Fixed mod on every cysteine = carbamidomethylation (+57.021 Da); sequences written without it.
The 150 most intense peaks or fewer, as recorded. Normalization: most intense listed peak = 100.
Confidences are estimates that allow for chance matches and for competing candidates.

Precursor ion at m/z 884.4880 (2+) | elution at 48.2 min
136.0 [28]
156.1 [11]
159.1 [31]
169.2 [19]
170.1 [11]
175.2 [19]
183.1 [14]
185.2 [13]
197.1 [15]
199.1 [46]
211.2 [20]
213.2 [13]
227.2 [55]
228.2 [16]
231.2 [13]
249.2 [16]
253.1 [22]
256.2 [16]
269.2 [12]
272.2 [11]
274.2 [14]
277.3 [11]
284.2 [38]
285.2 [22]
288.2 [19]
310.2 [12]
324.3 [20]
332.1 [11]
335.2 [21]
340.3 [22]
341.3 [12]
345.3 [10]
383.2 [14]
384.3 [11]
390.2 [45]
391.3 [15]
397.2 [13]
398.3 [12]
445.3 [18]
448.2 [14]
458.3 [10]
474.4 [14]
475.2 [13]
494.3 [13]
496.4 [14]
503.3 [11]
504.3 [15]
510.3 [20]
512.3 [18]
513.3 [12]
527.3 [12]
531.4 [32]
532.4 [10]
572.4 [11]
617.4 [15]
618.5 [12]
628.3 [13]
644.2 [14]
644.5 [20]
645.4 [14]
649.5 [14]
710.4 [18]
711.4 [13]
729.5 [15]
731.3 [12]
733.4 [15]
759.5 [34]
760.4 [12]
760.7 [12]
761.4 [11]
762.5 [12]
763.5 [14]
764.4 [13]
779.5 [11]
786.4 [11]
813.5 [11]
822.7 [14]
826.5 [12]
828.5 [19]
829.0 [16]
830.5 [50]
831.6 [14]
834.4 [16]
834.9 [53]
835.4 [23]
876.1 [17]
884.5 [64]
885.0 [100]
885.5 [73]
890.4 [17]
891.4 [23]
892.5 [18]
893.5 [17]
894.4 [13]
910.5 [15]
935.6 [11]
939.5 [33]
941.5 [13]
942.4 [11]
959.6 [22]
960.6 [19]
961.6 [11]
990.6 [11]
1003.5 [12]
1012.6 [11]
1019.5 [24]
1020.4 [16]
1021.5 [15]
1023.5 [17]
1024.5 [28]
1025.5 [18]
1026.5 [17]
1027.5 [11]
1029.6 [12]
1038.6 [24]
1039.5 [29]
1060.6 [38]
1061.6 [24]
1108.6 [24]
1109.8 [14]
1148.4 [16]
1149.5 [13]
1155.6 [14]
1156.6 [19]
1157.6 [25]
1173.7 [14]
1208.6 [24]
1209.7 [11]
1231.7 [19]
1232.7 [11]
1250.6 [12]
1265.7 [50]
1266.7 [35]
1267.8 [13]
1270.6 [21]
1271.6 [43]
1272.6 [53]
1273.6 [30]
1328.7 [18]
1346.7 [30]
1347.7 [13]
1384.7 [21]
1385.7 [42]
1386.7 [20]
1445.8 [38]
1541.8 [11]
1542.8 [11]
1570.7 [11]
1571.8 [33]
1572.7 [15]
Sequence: EPLDGVSLMPLINNKK
Confidence: 0.50
Not ruled out: none of these (0.50)
Explained peaks: b2 227.2, b12 1265.7, a2 199.1, b12 isotope 1266.7, b10 1039.5, y10 1157.6, b3 340.3, b5 512.3, y6 729.5, b5-H2O 494.3, y7 826.5, y14 isotope 1542.8, y14 1541.8, y4 503.3

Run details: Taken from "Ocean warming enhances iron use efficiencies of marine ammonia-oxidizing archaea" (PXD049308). The sample was sourced from Nitrosopumilus maritimus SCM1. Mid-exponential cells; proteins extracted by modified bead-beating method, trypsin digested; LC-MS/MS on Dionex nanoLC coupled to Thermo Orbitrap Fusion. Conditions of this sample: strain: SCM1; material: whole cells; medium: trace metal clean medium with 1 mM ammonia. The digest was prepared with trypsin. The peptides were measured on Orbitrap Fusion. Fragment masses are of low resolution, good to about 0.5 m/z.